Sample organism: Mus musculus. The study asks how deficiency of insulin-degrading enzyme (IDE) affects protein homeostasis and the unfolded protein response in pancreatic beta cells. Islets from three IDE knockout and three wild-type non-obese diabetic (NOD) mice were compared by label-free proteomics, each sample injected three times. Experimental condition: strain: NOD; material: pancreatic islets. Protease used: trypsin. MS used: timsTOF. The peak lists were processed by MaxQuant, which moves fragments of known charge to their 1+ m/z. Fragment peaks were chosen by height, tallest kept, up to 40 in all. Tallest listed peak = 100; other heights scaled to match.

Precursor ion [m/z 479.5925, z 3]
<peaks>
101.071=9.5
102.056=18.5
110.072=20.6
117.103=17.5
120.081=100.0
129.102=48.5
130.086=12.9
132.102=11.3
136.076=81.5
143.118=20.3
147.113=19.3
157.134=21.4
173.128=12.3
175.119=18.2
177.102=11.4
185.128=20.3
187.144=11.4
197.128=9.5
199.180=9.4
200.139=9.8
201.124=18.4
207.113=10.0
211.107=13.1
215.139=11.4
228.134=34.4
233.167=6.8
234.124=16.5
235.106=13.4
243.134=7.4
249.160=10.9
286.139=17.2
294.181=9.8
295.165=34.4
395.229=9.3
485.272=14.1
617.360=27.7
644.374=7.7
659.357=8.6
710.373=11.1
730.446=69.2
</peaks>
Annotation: 147.11 is y1 +K; 294.18 is y2 +F; 395.23 is y3 +T; 710.37 is y6 +SDL; 485.27 is b4; 129.10 is y1-H2O; 130.09 is y1-NH3; 102.06 is immonium E; 120.08 is immonium F
Potential peptides:
* KLNELESDLTFK - 90%
Elemental formula: C64H105N15O22
Calculated mass: 1435.7559 Da
Precursor mass error: -0.1 ppm
Protein match: Pyridoxal-dependent decarboxylase domain-containing protein 1 (Pdxdc1, Q99K01)
Neutral mass: 1435.756 Da